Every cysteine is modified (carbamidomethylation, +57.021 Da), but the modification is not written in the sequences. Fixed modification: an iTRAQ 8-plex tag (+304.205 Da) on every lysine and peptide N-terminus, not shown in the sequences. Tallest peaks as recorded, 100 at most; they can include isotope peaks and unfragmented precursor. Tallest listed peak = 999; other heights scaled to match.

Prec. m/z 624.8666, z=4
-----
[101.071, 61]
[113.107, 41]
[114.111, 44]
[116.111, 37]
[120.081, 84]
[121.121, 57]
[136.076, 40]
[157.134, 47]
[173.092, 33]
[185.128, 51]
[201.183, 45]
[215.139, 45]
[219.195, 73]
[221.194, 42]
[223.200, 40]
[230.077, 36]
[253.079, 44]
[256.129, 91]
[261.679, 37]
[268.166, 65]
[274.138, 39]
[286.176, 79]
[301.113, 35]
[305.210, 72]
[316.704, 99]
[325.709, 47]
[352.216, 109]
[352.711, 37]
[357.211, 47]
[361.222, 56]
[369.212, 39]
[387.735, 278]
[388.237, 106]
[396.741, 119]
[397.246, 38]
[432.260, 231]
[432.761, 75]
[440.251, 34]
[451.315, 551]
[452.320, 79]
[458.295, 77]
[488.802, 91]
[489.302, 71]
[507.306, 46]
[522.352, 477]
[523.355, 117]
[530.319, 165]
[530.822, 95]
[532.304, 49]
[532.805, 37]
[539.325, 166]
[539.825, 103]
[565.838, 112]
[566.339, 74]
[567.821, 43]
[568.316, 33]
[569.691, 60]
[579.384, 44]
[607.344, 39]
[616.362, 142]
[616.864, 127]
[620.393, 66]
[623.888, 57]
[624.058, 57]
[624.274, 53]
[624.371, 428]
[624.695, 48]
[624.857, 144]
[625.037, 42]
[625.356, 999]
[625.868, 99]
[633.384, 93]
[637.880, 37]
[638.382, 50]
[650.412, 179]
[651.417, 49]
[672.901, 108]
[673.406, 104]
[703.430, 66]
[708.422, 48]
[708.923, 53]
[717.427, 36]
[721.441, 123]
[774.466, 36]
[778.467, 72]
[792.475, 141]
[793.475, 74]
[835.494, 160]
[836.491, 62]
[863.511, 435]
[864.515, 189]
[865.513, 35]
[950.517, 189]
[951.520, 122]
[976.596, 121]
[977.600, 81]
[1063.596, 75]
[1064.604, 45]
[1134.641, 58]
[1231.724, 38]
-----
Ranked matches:
1. TTLTAAITATLALDGGAQAK (prob. 99%)
Modifications: only the fixed ones | Molecular formula: C95[13C]14H190N28[15N]2O35 | Calculated mass: 2495.4420 Da | Intensity explained: 49% | Backbone bonds with an ion: 15 of 19 | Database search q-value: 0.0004 | From protein: Elongation factor Tu, chloroplastic (tufA, A0T0K6) | Organism: Phaeodactylum tricornutum | Residues whose order the peaks leave open: T1-T2, T8-L11
Labelled peaks: immonium Q 101.071, reporter 113.107, reporter 114.111, reporter 116.111, reporter 121.121, int AI-CO 157.134, int TA 173.092, int AI 185.128, int TL 215.139, int DGG 230.077, int TAT-H2O 256.129, y2²⁺ 261.679, int LTA-H2O 268.166, int TAT 274.138, int LTA 286.176, int DGGA 301.113, cleaved tag 305.210, y3²⁺ 325.709, y4-NH3²⁺ 352.711, int LTAA 357.211, y4²⁺ 361.222, y1 451.315, y1 M+1 452.320, b2 507.306, y2 522.352, y2 M+1 523.355, y8²⁺ 532.304, y8²⁺ M+1 532.805, y9²⁺ 567.821, b3 620.393, y3-NH3 633.384, y3 650.412, y3 M+1 651.417, b4-H2O 703.430, b4 721.441, b5-H2O 774.466, y5 778.467, b5 792.475, b5 M+1 793.475, y6 835.494, y6 M+1 836.491, b6 863.511, b6 M+1 864.515, b6 M+2 865.513, y7 950.517, y7 M+1 951.520, b7 976.596, b7 M+1 977.600, y8 1063.596, y8 M+1 1064.604, y9 1134.641, b10-H2O 1231.724

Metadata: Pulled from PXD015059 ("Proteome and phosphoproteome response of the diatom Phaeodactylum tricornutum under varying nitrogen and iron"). Sampled organism(s): Phaeodactylum tricornutum. Recorded for this sample: material: cells. Protein digestion was performed with trypsin. MS instrument: LTQ Orbitrap Velos.